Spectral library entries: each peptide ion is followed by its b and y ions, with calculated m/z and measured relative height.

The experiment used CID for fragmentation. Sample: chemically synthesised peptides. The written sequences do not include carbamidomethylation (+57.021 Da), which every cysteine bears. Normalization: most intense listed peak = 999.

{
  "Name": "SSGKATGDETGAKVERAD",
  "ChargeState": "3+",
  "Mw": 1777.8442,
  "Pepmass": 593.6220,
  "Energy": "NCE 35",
  "peaks": [[359.198, 40, "y6++"], [360.188, 40, "b4"], [361.183, 60, "y3"], [394.717, 20, "y7++"], [423.227, 60, "y8++"], [431.225, 70, "b5"], [467.709, 20, "b10++"], [473.751, 529, "y9++"], [490.226, 100, "y4"], [496.220, 10, "b11++"], [531.739, 30, "b12++"], [532.273, 40, "b6"], [538.273, 360, "y10++"], [589.294, 50, "y5"], [624.297, 190, "y12++"], [645.320, 20, "b14++"], [674.821, 519, "y13++"], [704.321, 100, "b8"], [710.339, 999, "y14++"], [717.389, 110, "y6"], [774.387, 70, "y15++"], [787.892, 10, "b16++"], [788.426, 40, "y7"], [802.897, 130, "y16++"], [823.411, 20, "b17++"], [833.364, 90, "b9"], [845.448, 70, "y8"], [846.413, 40, "y17++"], [946.495, 20, "y9"], [991.433, 10, "b11"], [1062.470, 40, "b12"]]
}

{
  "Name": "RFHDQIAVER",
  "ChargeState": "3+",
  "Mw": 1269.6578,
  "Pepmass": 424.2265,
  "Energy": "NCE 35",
  "peaks": [[175.119, 80, "y1"], [202.119, 20, "y3++"], [221.121, 60, "b3++"], [278.635, 390, "b4++"], [294.179, 20, "y5++"], [304.162, 110, "y2"], [342.664, 849, "b5++"], [358.208, 40, "y6++"], [399.206, 360, "b6++"], [403.230, 420, "y3"], [415.722, 300, "y7++"], [434.725, 140, "b7++"], [441.236, 180, "b3"], [474.267, 999, "y4"], [484.259, 80, "b8++"], [548.780, 50, "b9++"], [556.263, 230, "b4"], [557.786, 120, "y9++"], [587.351, 370, "y5"], [684.321, 180, "b5"], [715.410, 90, "y6"], [797.405, 20, "b6"], [830.437, 20, "y7"]]
}

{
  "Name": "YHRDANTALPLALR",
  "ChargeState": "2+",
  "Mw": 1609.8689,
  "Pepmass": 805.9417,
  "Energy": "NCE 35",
  "peaks": [[288.203, 36, "y2"], [301.130, 214, "b2"], [359.240, 107, "y3"], [427.777, 71, "y8++"], [457.231, 178, "b3"], [465.215, 143, "b8++"], [472.324, 36, "y4"], [484.798, 107, "y9++"], [520.317, 71, "y10++"], [521.757, 214, "b9++"], [569.377, 606, "y5"], [570.283, 357, "b10++"], [572.258, 535, "b4"], [577.830, 71, "y11++"], [626.825, 214, "b11++"], [643.295, 71, "b5"], [655.881, 606, "y12++"], [662.344, 285, "b12++"], [682.461, 178, "y6"], [718.886, 107, "b13++"], [724.410, 392, "y13++"], [753.498, 428, "y7"], [757.338, 250, "b6"], [854.546, 178, "y8"], [858.385, 36, "b7"], [929.422, 285, "b8"], [968.589, 214, "y9"], [1039.626, 892, "y10"], [1042.506, 999, "b9"], [1154.653, 963, "y11"], [1252.643, 214, "b11"], [1323.680, 143, "b12"], [1436.765, 535, "b13"]]
}

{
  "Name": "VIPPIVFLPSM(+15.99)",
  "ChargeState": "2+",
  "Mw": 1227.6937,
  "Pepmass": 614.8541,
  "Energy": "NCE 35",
  "peaks": [[213.160, 30, "b2"], [253.085, 50, "y2"], [350.138, 979, "y3"], [407.265, 80, "b4"], [463.222, 999, "y4"], [520.349, 160, "b5"], [709.359, 150, "y6"], [766.486, 919, "b7"], [822.443, 60, "y7"], [879.570, 619, "b8"], [976.623, 20, "b9"], [1016.549, 90, "y9"], [1063.655, 20, "b10"]]
}

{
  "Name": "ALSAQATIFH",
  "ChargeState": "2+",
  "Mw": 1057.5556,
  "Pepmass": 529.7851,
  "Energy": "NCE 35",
  "peaks": [[156.077, 79, "y1"], [185.128, 204, "b2"], [272.160, 91, "b3"], [303.145, 125, "y2"], [343.198, 79, "b4"], [358.690, 102, "y6++"], [394.208, 34, "y7++"], [416.229, 420, "y3"], [437.725, 284, "y8++"], [471.256, 238, "b5"], [494.267, 114, "y9++"], [517.277, 375, "y4"], [542.293, 159, "b6"], [588.314, 511, "y5"], [643.341, 193, "b7"], [716.373, 863, "y6"], [756.425, 68, "b8"], [787.410, 227, "y7"], [874.442, 999, "y8"], [903.493, 79, "b9"]]
}

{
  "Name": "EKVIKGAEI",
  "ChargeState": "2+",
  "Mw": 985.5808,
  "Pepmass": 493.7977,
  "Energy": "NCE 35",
  "peaks": [[357.213, 166, "b3"], [428.250, 999, "b8++"], [429.276, 500, "y8++"], [630.382, 333, "y6"], [729.451, 666, "y7"], [855.493, 500, "b8"]]
}

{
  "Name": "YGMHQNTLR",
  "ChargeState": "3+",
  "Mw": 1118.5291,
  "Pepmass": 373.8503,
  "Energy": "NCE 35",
  "peaks": [[175.119, 30, "y1"], [221.092, 70, "b2"], [245.099, 20, "b4++"], [252.150, 20, "y4++"], [288.203, 90, "y2"], [309.129, 30, "b5++"], [316.180, 60, "y5++"], [352.133, 30, "b3"], [366.150, 20, "b6++"], [384.709, 210, "y6++"], [389.251, 70, "y3"], [416.674, 20, "b7++"], [450.229, 460, "y7++"], [478.740, 999, "y8++"], [489.191, 50, "b4"], [503.294, 60, "y4"], [631.352, 40, "y5"]]
}

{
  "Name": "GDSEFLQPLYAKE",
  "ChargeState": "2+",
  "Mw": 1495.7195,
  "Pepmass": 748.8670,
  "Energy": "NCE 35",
  "peaks": [[276.155, 75, "y2"], [347.193, 172, "y3"], [389.130, 43, "b4"], [424.729, 11, "y7++"], [481.271, 32, "y8++"], [510.256, 183, "y4"], [536.199, 75, "b5"], [554.805, 43, "y9++"], [619.327, 86, "y10++"], [623.340, 64, "y5"], [649.283, 269, "b6"], [662.843, 204, "y11++"], [675.340, 247, "b12++"], [720.393, 999, "y6"], [777.341, 387, "b7"], [848.451, 247, "y7"], [874.394, 32, "b8"], [961.535, 172, "y8"], [987.478, 226, "b9"], [1108.604, 140, "y9"], [1150.542, 311, "b10"], [1221.579, 279, "b11"], [1237.646, 43, "y10"], [1324.678, 21, "y11"]]
}

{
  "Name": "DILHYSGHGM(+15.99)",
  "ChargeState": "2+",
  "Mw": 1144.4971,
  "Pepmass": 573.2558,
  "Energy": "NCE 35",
  "peaks": [[166.053, 20, "y1"], [223.075, 160, "y2"], [229.118, 190, "b2"], [321.666, 20, "b5++"], [342.202, 50, "b3"], [360.134, 70, "y3"], [393.693, 140, "b7++"], [402.658, 849, "y7++"], [417.155, 110, "y4"], [459.200, 949, "y8++"], [462.222, 180, "b8++"], [479.261, 470, "b4"], [490.733, 350, "b9++"], [504.187, 380, "y5"], [515.742, 330, "y9++"], [642.325, 270, "b5"], [667.250, 999, "y6"], [729.357, 130, "b6"], [786.378, 140, "b7"], [804.309, 629, "y7"], [917.393, 230, "y8"], [923.437, 320, "b8"], [980.458, 110, "b9"]]
}